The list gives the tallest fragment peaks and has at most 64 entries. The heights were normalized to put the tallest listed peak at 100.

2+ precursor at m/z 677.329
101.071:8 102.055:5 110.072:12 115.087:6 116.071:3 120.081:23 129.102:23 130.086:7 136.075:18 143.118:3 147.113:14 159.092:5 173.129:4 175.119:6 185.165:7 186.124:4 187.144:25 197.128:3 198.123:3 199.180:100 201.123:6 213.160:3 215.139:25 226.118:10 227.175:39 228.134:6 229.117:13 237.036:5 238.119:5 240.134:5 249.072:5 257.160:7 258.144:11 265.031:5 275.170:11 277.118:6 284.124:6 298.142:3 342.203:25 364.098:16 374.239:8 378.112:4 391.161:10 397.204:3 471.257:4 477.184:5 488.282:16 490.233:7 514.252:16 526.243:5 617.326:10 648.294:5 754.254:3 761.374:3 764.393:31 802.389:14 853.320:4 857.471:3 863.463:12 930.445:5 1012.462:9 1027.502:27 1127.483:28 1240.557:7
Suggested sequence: ILDC[Methylthio]VFENVQK
Confidence in the match: 99%
Calculated monoisotopic mass: 1352.6468 Da
Share of listed intensity explained: 66%
Backbone bonds with an ion: 10 of 10
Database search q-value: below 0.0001
Protein: Uncharacterized protein LOC103522187 isoform X2 (LOC103522187, A0A1S3DQI6)
Location: 57-67
Organism: Diaphorina citri
Precursor neutral mass: 1352.643 Da
Fragment ions:
ion	m/z
a2	199.180
b2	227.175
y6	764.393
y9	1127.483
b3	342.203
y1-H2O	129.102
imm. F	120.081
internal-DC[Methylthio]V	364.098
y4	488.282
y1	147.113
internal-LD	229.117
y7	863.463
y2-NH3	258.144
y2	275.170
y5	617.326
internal-FEN	391.161
y8	1012.462
y3	374.239
imm. Q	101.071
y1-NH3	130.086
y10	1240.557
y2-H2O	257.160
internal-VFEN	490.233
internal-FE	277.118
internal-VQ	228.134
internal-LD-CO	201.123
internal-LDC[Methylthio]V	477.184
internal-DC[Methylthio]-CO	237.036
internal-DC[Methylthio]	265.031
internal-C[Methylthio]V	249.072
imm. E	102.055
y4-NH3	471.257
internal-LDC[Methylthio]	378.112

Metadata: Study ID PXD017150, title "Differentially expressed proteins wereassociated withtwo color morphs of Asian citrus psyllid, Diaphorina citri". This one is from Diaphorina citri. Protease: trypsin. MS instrument: Q Exactive.